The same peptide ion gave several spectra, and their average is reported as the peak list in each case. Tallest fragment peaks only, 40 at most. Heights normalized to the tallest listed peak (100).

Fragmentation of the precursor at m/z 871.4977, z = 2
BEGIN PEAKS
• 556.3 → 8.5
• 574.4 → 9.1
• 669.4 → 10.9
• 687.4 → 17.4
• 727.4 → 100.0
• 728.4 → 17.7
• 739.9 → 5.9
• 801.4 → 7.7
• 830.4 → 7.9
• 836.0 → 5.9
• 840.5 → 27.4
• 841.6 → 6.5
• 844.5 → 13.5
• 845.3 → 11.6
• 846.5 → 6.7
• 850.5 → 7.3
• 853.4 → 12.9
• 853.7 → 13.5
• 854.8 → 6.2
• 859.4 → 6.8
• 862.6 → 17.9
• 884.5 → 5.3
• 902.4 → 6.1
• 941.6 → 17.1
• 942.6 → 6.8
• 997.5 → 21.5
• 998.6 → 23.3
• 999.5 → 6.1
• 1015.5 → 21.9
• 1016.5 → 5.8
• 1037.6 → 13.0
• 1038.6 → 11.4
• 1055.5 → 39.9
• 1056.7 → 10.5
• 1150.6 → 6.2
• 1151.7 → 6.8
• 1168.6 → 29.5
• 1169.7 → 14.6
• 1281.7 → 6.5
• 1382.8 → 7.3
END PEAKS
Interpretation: VM[+15.9949]ITLLNTLPEALAAR
Assignment confidence: 90%
PTMs: oxidation on M2
Chemical formula: C77H136N20O23S
Share of listed intensity explained: 81%
Backbone bonds with an ion: 7 of 15
Ions assigned: {"b5-H2O": 556.3, "b5": 574.4, "b6-H2O": 669.4, "b6": 687.4, "y7": 727.4, "y7+i": 728.4, "b7": 801.4, "y8": 840.5, "y8+i": 841.6, "prec-H2O^2": 862.6, "b8-H2O": 884.5, "b8": 902.4, "y9": 941.6, "y9+i": 942.6, "b9-H2O": 997.5, "b9-NH3": 998.6, "b9-NH3+i": 999.5, "b9": 1015.5, "b9+i": 1016.5, "y10-H2O": 1037.6, "y10": 1055.5, "y10+i": 1056.7, "y11-H2O": 1150.6, "y11-NH3": 1151.7, "y11": 1168.6, "y11+i": 1169.7, "y12": 1281.7, "y13": 1382.8}

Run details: Derived from Schizosaccharomyces pombe. How were the ions fragmented? By CID. Low-resolution MS/MS; allow 0.5 m/z on fragment masses.